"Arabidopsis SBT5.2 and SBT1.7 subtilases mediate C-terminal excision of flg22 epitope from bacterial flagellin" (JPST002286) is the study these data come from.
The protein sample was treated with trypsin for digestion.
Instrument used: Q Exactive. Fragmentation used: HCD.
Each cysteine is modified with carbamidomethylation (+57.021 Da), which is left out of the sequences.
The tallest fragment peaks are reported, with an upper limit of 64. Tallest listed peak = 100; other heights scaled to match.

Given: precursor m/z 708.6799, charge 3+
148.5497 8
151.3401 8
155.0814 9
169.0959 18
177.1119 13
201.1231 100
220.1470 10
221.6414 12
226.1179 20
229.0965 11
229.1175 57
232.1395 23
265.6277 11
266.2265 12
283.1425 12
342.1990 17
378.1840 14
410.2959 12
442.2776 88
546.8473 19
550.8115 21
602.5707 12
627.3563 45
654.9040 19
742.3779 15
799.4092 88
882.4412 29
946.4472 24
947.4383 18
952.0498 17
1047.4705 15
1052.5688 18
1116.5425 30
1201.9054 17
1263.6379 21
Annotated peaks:
- 155.0814: int. GP
- 169.0959: int. PA
- 201.1231: a2+
- 221.6414: y4++
- 226.1179: int. QP
- 229.1175: b2+
- 232.1395: y2+
- 342.1990: b3+
- 442.2776: y4+
- 627.3563: y6+
- 742.3779: y7+
- 799.4092: y8+
- 882.4412: y9-CH4SO+
- 946.4472: y9+
- 1116.5425: y11+
- 1263.6379: y12+
Sequences that fit:
#1 DLIGPAMYFGLM[Oxidation]GDGQPIGR (confidence 98%)
Elemental formula: C94H146N24O28S2 | Error: -0.1 ppm | Explained intensity: 69% | Backbone bonds with an ion: 10 of 19 | Stretches of unproven order: D1-L2, G4-Y8, G10-L11, G15-Q16, P17-I18, G19-R20